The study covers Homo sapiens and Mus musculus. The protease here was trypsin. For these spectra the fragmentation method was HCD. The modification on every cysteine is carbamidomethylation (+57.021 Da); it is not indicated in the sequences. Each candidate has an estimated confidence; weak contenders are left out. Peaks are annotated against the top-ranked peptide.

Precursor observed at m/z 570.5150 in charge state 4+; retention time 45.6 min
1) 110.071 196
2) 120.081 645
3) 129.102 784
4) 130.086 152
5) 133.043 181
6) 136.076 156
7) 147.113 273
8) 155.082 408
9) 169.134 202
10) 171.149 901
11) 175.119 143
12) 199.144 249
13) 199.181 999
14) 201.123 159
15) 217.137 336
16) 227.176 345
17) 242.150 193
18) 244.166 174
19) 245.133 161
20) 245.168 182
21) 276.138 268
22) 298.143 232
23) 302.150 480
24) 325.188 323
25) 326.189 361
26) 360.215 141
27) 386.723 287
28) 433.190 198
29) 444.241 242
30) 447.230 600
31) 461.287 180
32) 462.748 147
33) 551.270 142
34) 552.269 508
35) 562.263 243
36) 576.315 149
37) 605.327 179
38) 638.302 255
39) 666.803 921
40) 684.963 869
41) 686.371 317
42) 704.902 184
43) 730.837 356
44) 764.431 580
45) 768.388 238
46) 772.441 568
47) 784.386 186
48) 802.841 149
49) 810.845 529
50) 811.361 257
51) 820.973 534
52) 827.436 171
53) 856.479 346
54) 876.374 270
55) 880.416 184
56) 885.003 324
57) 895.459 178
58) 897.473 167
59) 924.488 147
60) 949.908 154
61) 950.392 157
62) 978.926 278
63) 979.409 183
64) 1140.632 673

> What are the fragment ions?
y1 at 175.119 | y5 at 447.230 | y6 at 562.263 | y10++ at 552.269 | y12++ at 638.302 | y13++ at 666.803 | y14++ at 730.837 | y15++ at 810.845 | y16++ at 876.374 | y17++ at 949.908 | y19+++ at 684.963 | b2 at 227.176 | a2 at 199.181 | internal PGF at 302.150 | internal PGFM at 433.190 | imm H at 110.071 | imm F at 120.081 | imm C(cam) at 133.043

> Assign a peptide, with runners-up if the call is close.
IIPGFMCQGGDFTRHN[+0.9840]GTGGR
Conf.: 98%

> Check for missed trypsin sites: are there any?
Cleavage was missed after R14, for a total of 1.